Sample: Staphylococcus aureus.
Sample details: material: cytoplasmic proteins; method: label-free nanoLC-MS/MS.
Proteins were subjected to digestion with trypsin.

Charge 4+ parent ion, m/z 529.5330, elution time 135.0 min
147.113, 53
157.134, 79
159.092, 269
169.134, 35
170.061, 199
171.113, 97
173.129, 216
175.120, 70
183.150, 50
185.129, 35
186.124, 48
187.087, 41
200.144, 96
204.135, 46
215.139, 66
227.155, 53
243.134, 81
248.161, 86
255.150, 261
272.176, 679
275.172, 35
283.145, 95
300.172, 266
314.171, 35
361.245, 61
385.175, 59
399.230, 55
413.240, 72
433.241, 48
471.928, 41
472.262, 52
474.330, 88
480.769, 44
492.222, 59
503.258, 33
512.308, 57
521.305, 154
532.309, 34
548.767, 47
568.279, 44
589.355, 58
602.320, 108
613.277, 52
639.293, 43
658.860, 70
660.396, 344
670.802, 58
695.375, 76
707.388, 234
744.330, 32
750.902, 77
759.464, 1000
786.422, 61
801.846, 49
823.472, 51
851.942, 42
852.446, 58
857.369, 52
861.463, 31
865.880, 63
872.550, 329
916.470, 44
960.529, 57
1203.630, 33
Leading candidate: VAIEMASPLGWHKYVGTAGK
Certainty: 99%
Elemental formula: C97H151N25O26S
Monoisotopic mass: 2114.0983 Da
Precursor error: +2.2 ppm
Share of listed intensity explained: 26%
Taxon: Staphylococcus aureus
Peak assignments: 147.113 y1+, 159.092 immonium W, 171.113 b2+, 186.124 y2-H2O+, 204.135 y2+, 275.172 y3+, 314.171 internal AIE, 413.240 b4+, 433.241 y5+, 471.928 y13+++, 472.262 y13+++ iso1, 480.769 y9++, 532.309 y6+, 602.320 y11++, 658.860 y12++, 695.375 y7+, 707.388 y13++, 750.902 y14++, 786.422 y15++, 823.472 y8+, 851.942 y16++, 852.446 y16++ iso1, 916.470 y17++, 960.529 y9+, 1203.630 y11+